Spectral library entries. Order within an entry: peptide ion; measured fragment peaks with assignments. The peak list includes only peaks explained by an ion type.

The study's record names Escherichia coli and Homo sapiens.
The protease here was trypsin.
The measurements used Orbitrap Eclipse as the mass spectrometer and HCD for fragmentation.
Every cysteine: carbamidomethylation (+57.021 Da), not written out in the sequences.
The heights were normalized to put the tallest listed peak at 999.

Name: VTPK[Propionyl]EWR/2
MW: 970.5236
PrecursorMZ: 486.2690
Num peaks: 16
84.044 50 Imm-E-18
102.055 30 Imm-E
158.092 30 y1-17
173.128 432 a2
175.119 191 y1
201.123 250 b2
254.186 34 internal PK[Propionyl]-28
282.181 82 internal PK[Propionyl]
361.198 142 y2
386.211 999 y5^2
411.224 70 internal PK[Propionyl]E
436.735 61 y6^2
490.241 127 y3
674.368 237 y4
754.390 34 y5-17
771.415 948 y5
Chance of being right: 90%